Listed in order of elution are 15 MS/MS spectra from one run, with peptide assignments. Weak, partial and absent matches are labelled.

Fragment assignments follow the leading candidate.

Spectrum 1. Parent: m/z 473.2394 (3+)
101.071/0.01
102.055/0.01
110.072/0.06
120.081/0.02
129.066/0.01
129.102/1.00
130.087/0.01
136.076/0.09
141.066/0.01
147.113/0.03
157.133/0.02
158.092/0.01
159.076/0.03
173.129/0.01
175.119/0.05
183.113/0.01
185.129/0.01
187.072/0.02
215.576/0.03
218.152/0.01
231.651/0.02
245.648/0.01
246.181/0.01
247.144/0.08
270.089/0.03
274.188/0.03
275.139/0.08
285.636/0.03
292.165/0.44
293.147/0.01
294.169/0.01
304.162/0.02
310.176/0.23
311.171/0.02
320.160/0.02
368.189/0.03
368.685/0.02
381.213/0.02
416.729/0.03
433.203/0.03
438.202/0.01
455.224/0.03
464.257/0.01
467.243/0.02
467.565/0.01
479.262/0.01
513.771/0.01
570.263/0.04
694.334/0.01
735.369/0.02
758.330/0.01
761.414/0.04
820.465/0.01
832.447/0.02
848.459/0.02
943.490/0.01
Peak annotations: {"y1": 175.119, "y2": 304.162, "y3": 433.203, "y4": 570.263, "y4²⁺": 285.636, "b2": 294.169, "b4²⁺": 245.648, "b5²⁺": 311.171, "b6": 735.369, "b6²⁺": 368.189, "b7": 848.459, "y1-NH3": 158.092, "a7": 820.465, "p-H2O³⁺": 467.243, "p-NH3³⁺": 467.565, "imm E": 102.055, "imm H": 110.072}
Suggested sequence: HRPVMNLHEER [90%]
Share of listed intensity explained: 14%

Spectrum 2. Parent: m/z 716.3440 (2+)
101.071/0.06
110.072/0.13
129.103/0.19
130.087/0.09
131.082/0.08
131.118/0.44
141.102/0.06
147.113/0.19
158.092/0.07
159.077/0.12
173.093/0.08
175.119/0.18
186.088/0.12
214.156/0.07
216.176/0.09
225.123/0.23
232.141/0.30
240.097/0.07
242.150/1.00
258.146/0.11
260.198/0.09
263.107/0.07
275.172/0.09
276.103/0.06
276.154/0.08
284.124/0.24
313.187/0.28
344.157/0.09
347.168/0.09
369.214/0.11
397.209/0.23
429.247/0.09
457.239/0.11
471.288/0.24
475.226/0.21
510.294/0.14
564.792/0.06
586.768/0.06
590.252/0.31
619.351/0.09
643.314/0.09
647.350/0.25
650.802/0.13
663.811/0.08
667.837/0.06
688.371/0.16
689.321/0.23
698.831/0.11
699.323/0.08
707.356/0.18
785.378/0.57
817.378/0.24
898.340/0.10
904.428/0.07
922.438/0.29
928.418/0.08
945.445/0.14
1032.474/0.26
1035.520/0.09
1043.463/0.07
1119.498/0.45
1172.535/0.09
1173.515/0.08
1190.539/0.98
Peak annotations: {"y1": 175.119, "y2": 232.141, "y3": 347.168, "y4": 475.226, "y5": 590.252, "y6": 689.321, "y7": 817.378, "y8": 945.445, "y9": 1032.474, "y10": 1119.498, "y11": 1190.539, "b2": 242.150, "b3": 313.187, "y1-NH3": 158.092, "y8-NH3": 928.418, "y11-H2O": 1172.535, "y11-NH3": 1173.515, "y11-H2O²⁺": 586.768, "y12-H2O²⁺": 650.802, "b2-NH3": 225.123, "a2": 214.156, "internal AS-CO": 131.082, "internal AS": 159.077, "internal SQQ": 344.157, "imm Q": 101.071}
Suggested sequence: LQASSQQVDQN(+0.98)GR [98%]
Share of listed intensity explained: 52%

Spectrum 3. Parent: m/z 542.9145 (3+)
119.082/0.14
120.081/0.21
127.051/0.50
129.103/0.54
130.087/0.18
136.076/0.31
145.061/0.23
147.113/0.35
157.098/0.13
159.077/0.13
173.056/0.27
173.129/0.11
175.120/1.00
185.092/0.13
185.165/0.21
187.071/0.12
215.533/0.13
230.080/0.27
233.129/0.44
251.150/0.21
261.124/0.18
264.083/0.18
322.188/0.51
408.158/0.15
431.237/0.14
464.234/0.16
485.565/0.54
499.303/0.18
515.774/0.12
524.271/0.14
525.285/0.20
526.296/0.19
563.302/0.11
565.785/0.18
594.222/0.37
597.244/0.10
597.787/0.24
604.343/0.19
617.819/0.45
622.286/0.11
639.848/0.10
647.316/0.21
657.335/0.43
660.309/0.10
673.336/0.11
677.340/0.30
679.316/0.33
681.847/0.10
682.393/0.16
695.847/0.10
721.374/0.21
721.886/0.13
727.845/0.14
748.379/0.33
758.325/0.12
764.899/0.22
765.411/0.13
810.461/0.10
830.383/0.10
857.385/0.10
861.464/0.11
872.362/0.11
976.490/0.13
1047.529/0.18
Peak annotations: {"y1": 147.113, "y4": 563.302, "y5": 677.340, "y6": 748.379, "y7": 861.464, "y7²⁺": 431.237, "y8": 976.490, "y9": 1047.529, "y9²⁺": 524.271, "y10²⁺": 597.787, "y11²⁺": 679.316, "y12²⁺": 727.845, "y12³⁺": 485.565, "b2": 173.056, "y1-H2O": 129.103, "y1-NH3": 130.087, "y10-CH4SO²⁺": 565.785, "y11-CH4SO²⁺": 647.316, "y12-CH4SO²⁺": 695.847, "a2": 145.061, "internal PYM(+15.99)": 408.158, "internal PYM(+15.99)AD": 594.222, "imm Y": 136.076}
Suggested sequence: GDPYM(+15.99)ADIANNC(+71.04)KK [75%]

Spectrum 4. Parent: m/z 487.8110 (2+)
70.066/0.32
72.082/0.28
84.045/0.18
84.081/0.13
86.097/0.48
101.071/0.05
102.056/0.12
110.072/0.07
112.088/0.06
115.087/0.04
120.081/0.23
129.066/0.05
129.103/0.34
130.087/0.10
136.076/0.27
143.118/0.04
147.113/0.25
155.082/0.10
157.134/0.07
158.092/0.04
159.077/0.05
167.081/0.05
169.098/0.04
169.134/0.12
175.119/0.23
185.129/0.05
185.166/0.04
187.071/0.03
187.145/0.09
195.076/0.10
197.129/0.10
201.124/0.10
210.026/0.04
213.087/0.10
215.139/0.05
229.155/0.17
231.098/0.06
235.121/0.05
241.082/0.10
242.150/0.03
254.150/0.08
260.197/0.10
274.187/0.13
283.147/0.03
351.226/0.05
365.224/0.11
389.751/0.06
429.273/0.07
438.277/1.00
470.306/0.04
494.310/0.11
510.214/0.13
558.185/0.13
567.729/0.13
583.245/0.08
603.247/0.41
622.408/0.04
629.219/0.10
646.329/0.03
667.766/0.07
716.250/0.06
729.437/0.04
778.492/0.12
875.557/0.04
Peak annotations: {"y1": 147.113, "y2": 260.197, "y4": 494.310, "y5": 622.408, "y7": 778.492, "y7²⁺": 389.751, "y8²⁺": 438.277, "b2": 197.129, "b3": 254.150, "y1-H2O": 129.103, "y1-NH3": 130.087, "a2": 169.134, "internal PG": 155.082, "internal PH": 235.121, "imm P": 70.066, "imm V": 72.082, "imm K-NH3": 84.081, "imm L/I": 86.097, "imm H": 110.072}
Suggested sequence: VPGVKPHLK [99%]
Share of listed intensity explained: 48%

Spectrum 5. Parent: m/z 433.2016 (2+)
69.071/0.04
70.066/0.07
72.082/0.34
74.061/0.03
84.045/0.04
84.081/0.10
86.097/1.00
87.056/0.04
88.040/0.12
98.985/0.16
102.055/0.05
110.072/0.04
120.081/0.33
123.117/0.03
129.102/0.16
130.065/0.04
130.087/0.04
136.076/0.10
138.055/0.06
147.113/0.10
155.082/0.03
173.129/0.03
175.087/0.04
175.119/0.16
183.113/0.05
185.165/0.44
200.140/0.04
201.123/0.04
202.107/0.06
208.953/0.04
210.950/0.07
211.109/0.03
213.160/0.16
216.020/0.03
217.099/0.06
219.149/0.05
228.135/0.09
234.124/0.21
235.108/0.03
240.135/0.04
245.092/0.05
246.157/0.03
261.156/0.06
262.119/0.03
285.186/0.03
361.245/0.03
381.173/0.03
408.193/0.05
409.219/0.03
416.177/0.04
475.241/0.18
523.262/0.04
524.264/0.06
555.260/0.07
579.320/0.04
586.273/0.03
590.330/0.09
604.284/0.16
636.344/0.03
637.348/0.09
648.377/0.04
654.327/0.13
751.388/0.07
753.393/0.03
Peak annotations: {"y1": 175.119, "y4": 475.241, "y5": 604.284, "b2": 262.119, "y5-H2O": 586.273, "b2-NH3": 245.092, "a1": 87.056, "a2": 234.124, "imm E-H2O": 84.045, "imm E": 102.055, "imm F": 120.081}
Suggested sequence: NFEGGWR [30%]

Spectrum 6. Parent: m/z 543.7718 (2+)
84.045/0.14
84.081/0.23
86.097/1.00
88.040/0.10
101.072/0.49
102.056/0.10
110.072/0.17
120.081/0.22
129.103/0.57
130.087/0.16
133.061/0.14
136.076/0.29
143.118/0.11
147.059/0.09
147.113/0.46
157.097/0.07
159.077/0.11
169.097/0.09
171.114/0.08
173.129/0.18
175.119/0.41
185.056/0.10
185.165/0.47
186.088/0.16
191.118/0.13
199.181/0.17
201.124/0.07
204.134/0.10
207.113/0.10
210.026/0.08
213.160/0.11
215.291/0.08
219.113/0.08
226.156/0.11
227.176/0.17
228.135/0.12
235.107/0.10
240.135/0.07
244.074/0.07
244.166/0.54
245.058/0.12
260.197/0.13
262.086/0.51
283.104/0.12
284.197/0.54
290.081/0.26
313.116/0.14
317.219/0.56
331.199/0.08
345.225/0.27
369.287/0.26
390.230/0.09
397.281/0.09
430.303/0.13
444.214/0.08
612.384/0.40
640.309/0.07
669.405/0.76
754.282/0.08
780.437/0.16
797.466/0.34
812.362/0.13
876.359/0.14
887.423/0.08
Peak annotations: no ion series assigned
Suggested sequence: no peptide assigned

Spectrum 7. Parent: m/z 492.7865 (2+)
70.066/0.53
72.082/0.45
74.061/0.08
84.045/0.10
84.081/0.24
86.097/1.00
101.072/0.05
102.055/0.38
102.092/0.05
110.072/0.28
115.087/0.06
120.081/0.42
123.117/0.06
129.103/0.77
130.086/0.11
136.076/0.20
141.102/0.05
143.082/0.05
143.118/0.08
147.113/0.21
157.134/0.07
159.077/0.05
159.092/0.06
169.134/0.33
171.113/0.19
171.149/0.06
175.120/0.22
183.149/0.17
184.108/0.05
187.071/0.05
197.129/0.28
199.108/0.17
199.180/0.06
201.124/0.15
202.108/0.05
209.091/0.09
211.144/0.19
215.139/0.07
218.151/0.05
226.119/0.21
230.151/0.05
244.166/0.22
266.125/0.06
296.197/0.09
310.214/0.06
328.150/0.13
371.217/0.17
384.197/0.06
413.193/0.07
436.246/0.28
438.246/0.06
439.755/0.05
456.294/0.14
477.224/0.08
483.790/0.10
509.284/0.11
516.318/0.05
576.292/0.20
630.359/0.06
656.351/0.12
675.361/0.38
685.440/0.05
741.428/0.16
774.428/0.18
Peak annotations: {"y1": 175.120, "y3": 477.224, "y4": 576.292, "y5": 675.361, "y6": 774.428, "y7²⁺": 436.246, "b2": 211.144, "b3": 310.214, "a2": 183.149, "internal PVV": 296.197, "imm P": 70.066, "imm V": 72.082, "imm Q-NH3": 84.045, "imm L/I": 86.097, "imm Q": 101.072}
Suggested sequence: LPVVVQC(+71.04)R [75%]

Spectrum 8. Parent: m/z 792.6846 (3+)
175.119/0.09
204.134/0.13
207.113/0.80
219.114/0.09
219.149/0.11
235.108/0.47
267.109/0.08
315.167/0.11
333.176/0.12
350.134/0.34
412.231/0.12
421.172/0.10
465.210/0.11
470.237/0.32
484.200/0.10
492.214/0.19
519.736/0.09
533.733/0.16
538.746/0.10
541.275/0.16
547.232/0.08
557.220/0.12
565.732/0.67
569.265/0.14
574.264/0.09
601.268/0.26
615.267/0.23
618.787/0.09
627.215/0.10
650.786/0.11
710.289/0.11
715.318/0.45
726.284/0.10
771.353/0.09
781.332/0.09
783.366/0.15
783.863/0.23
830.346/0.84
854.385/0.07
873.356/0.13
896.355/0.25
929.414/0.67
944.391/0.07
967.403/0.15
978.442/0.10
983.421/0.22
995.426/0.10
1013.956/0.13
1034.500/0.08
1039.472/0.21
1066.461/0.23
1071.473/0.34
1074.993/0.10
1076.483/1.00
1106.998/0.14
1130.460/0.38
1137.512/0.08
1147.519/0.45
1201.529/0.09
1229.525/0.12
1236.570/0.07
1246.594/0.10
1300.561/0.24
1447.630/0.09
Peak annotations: {"y2": 204.134, "y3": 333.176, "y4": 470.237, "y5": 541.275, "y6": 715.318, "y7": 830.346, "y8": 929.414, "y8²⁺": 465.210, "y9": 1076.483, "y9²⁺": 538.746, "y10": 1147.519, "y10²⁺": 574.264, "y11": 1246.594, "y16²⁺": 978.442, "y17²⁺": 1013.956, "y18²⁺": 1071.473, "y19²⁺": 1106.998, "b2": 235.108, "b3": 350.134, "b4": 421.172, "b7": 854.385, "b8": 983.421, "b8²⁺": 492.214, "b9": 1130.460, "b9²⁺": 565.732, "b10": 1229.525, "b10²⁺": 615.267, "b11": 1300.561, "b11²⁺": 650.786, "b12": 1447.630, "y3-H2O": 315.167, "y18-CH4SO²⁺": 1039.472, "y19-CH4SO²⁺": 1074.993, "b9-CH4SO": 1066.461, "b9-NH3²⁺": 557.220, "b11-CH4SO": 1236.570, "a2": 207.113, "a10": 1201.529, "p-CH4SO³⁺": 771.353, "internal AF": 219.114, "internal HE": 267.109, "internal RNEM(+15.99)": 547.232}
Suggested sequence: YADAYRNEM(+15.99)VAFVDC(+71.04)AHEGK [75%]

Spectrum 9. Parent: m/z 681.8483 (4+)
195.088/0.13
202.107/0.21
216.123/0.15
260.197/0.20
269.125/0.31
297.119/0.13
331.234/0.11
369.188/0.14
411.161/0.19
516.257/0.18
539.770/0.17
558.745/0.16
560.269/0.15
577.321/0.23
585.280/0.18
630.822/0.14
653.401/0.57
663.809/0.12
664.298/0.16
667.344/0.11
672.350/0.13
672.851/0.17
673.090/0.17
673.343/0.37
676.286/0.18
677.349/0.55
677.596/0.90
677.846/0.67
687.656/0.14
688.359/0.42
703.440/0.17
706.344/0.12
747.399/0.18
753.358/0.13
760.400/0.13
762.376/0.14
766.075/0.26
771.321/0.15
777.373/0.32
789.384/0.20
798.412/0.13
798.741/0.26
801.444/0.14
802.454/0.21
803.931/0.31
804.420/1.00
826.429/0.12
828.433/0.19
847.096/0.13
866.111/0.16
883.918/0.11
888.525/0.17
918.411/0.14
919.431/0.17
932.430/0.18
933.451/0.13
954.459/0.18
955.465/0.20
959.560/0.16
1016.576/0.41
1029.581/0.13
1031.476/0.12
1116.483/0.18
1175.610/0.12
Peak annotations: {"y2": 260.197, "y3": 331.234, "y7": 703.440, "y9": 888.525, "y10": 959.560, "y11": 1016.576, "y12²⁺": 577.321, "y16²⁺": 803.931, "y22³⁺": 766.075, "y23³⁺": 804.420, "y25³⁺": 847.096, "y26³⁺": 866.111, "b4-NH3": 297.119, "b5-H2O": 411.161, "b13-H2O²⁺": 663.809, "b13-NH3²⁺": 664.298, "b15-H2O²⁺": 777.373, "b21-NH3²⁺": 1031.476, "p-H2O⁴⁺": 677.349, "p-NH3⁴⁺": 677.596, "internal HG": 195.088, "p-NH3⁴⁺ M+1": 677.846}
Suggested sequence: QGGAN(+0.98)GSIRFEPEINHGANAGLTTALK [40%] / Q(+0.98)GGANGSIRFEPEINHGANAGLTTALK [30%] / QGGANGSIRFEPEIN(+0.98)HGANAGLTTALK [15%]
Too few site-determining ions to place the modification firmly.

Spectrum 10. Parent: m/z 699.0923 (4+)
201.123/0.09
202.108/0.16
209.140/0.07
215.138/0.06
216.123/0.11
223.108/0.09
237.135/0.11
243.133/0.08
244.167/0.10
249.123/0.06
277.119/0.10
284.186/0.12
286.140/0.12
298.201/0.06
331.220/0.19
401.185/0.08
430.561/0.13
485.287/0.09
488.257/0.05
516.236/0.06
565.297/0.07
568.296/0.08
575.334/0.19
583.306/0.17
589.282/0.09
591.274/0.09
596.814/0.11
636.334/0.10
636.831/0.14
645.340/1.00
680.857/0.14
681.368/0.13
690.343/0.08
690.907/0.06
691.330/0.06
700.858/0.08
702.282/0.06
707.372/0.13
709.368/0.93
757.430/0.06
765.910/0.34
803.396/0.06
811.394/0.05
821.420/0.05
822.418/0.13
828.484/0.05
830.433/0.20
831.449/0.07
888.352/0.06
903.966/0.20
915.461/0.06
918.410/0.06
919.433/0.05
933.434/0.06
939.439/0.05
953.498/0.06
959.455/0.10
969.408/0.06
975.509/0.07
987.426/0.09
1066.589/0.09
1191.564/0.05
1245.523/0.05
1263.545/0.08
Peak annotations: {"y2": 331.220, "y4": 583.306, "y10²⁺": 568.296, "y11²⁺": 596.814, "y12²⁺": 645.340, "y12³⁺": 430.561, "y13²⁺": 680.857, "y14²⁺": 709.368, "y15²⁺": 765.910, "y16²⁺": 830.433, "y17²⁺": 903.966, "y18²⁺": 953.498, "b3": 286.140, "b9": 888.352, "b10": 987.426, "b12": 1263.545, "y4-H2O": 565.297, "y12-H2O²⁺": 636.334, "y12-NH3²⁺": 636.831, "y14-NH3²⁺": 700.858, "y16-H2O²⁺": 821.420, "b10-H2O": 969.408, "b12-H2O": 1245.523, "internal LE-CO": 215.138, "internal LE": 243.133, "internal FE-CO": 249.123, "internal FE": 277.119}
Suggested sequence: GDLETGQ(+0.98)GEVFELGAPGPAVGLDHDRR [90%]
Share of listed intensity explained: 61%

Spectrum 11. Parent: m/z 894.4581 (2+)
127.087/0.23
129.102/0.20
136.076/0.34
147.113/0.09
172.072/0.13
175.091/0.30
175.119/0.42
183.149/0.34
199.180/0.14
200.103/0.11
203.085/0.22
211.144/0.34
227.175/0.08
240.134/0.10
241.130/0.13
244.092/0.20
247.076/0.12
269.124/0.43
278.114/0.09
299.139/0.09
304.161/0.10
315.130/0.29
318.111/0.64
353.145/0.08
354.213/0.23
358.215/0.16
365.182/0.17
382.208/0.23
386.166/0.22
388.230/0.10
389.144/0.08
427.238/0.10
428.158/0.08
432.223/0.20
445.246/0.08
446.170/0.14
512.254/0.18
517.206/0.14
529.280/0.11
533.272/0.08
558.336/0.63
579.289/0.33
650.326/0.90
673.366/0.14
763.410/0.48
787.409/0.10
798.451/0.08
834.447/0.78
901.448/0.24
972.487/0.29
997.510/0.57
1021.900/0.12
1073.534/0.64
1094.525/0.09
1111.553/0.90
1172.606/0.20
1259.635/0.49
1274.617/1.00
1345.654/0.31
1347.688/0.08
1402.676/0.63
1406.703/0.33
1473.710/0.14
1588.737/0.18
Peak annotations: {"y1": 175.119, "y3": 388.230, "y5": 558.336, "y6": 673.366, "y7": 787.409, "y8": 901.448, "y9": 972.487, "y10": 1073.534, "y11": 1172.606, "y12": 1259.635, "y13": 1406.703, "b2": 172.072, "b3": 269.124, "b4": 382.208, "b5": 529.280, "b4-NH3": 365.182, "b5-NH3": 512.254, "a3": 241.130, "a4": 354.213, "internal PLF": 358.215, "internal PLFS": 445.246}
Suggested sequence: GNPLFSVTANNN(+0.98)GINVR [99%]
Share of listed intensity explained: 32%

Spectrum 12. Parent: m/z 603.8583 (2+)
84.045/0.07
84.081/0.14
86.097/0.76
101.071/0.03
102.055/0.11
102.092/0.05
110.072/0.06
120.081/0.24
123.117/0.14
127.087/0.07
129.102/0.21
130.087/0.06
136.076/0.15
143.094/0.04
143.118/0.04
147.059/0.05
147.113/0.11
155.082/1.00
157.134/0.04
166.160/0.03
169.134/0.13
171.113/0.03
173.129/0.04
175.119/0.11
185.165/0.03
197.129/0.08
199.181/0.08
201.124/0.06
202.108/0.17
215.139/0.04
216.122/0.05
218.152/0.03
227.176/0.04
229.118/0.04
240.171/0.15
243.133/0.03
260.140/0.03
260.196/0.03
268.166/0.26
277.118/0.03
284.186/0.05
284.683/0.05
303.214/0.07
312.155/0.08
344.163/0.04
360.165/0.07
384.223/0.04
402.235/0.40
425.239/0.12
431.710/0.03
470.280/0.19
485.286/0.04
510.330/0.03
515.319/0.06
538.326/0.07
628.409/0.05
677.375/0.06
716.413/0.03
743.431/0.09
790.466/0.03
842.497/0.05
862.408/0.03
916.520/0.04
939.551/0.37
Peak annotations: {"y1": 147.113, "y2": 218.152, "y4": 402.235, "y5": 515.319, "y6": 628.409, "y7": 743.431, "y8": 842.497, "y9": 939.551, "y9²⁺": 470.280, "b2": 155.082, "b3": 268.166, "y1-H2O": 129.102, "y1-NH3": 130.087, "y2-NH3": 201.124, "y4-H2O": 384.223, "a2": 127.087, "a3": 240.171, "internal GI-CO": 143.118, "internal PV-CO": 169.134, "internal GI": 171.113, "internal PV": 197.129, "internal LL-CO": 199.181, "internal LL": 227.176, "internal DL": 229.118, "internal PVD": 312.155, "internal IPVD": 425.239, "internal PVDLL": 538.326, "imm K-NH3": 84.081, "imm L/I": 86.097}
Suggested sequence: PGIPVDLLPSAK [99%]
Share of listed intensity explained: 69%

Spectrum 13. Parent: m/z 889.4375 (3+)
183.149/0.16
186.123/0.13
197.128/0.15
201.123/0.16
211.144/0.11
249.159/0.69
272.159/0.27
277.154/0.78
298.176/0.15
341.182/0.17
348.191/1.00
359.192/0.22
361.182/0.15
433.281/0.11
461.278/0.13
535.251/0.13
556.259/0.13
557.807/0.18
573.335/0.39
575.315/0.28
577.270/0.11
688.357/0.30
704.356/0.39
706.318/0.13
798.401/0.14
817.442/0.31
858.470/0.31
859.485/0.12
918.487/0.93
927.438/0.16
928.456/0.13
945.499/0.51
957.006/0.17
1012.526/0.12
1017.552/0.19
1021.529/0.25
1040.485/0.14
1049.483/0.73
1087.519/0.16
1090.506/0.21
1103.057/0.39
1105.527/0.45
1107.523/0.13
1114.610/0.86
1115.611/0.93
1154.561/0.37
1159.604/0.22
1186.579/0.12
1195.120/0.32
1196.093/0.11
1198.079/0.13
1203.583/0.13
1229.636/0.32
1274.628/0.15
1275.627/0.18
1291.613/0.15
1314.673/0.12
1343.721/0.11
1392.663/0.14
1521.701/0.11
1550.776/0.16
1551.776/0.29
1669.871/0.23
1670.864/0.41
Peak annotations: {"y5": 573.335, "y6": 688.357, "y8": 858.470, "y9": 945.499, "y10": 1105.527, "y11": 1291.613, "y12": 1392.663, "y13": 1521.701, "y19²⁺": 1049.483, "y21²⁺": 1154.561, "y22²⁺": 1198.079, "b3": 272.159, "b4": 359.192, "b13": 1274.628, "y9-NH3": 928.456, "y10-H2O": 1087.519, "y19-H2O²⁺": 1040.485, "b4-H2O": 341.182, "internal LSP": 298.176, "internal PGGHEV": 577.270, "b13 M+1": 1275.627}
Suggested sequence: TGLSPLPGGHEVETWC(+57.02)SGLDGLVER [90%]
Share of listed intensity explained: 30%

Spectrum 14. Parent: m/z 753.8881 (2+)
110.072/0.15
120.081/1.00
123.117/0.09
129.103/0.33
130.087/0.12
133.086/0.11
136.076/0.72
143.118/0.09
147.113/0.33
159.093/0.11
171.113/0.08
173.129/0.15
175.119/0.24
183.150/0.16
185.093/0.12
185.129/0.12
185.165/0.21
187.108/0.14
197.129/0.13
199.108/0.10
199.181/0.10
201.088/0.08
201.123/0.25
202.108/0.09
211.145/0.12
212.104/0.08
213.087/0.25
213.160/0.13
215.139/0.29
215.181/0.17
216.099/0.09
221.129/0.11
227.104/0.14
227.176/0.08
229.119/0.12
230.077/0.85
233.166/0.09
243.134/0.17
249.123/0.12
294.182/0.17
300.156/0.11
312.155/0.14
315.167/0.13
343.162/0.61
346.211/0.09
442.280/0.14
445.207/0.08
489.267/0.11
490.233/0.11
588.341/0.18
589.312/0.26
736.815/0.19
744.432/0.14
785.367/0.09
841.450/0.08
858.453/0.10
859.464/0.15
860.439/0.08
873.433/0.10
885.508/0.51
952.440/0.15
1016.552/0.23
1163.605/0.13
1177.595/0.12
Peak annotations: {"y1": 147.113, "y4": 346.211, "y6": 588.341, "y9": 885.508, "y10": 1016.552, "y11": 1163.605, "b2": 230.077, "b3": 343.162, "b4": 490.233, "y1-H2O": 129.103, "y1-NH3": 130.087, "y2-NH3": 187.108, "a3": 315.167, "imm F": 120.081}
Suggested sequence: DNLFMPSLLEAAGK via the M+1 peak [99%]
Share of listed intensity explained: 40%

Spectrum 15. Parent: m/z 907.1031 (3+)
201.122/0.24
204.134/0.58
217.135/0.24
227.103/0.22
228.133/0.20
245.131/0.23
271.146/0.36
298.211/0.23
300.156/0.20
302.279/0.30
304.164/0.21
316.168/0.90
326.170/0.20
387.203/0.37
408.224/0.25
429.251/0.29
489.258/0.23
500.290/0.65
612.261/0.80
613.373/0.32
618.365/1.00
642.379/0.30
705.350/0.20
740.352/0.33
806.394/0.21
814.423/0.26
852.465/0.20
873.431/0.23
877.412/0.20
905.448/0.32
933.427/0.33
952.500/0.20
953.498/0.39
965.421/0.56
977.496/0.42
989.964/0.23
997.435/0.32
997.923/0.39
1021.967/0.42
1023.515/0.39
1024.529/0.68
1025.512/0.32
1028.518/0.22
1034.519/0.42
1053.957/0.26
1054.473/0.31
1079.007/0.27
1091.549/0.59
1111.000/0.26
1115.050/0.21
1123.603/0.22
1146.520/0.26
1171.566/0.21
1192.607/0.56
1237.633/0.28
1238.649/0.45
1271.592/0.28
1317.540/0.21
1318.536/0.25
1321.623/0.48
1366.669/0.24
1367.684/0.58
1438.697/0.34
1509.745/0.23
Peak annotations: {"y5": 612.261, "y6": 740.352, "y7": 877.412, "y10": 1318.536, "y16²⁺": 997.435, "y17²⁺": 1053.957, "b3": 316.168, "b4": 429.251, "b5": 500.290, "b6": 613.373, "y16-CH4SO²⁺": 965.421, "y17-CH4SO²⁺": 1021.967}
Suggested sequence: LAMLAIIGELTQM(+15.99)MM(+31.99)FHKPSFDF [20%] / LAMLAIIGELTQM(+15.99)M(+31.99)MFHKPSFDF [15%] / LAMLAIIGELTQMM(+31.99)M(+15.99)FHKPSFDF [5%]
Too few site-determining ions to place the modification firmly.

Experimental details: The origin of the sample is Ectocarpus siliculosus. Experimental condition: strain: Ec32; material: histones from isolated nuclei; extract: acid-extracted histones, SDS-PAGE gel band, protease digest. Digestion enzyme: trypsin. For these measurements the instrument was Q Exactive HF-X and fragmentation was done by HCD.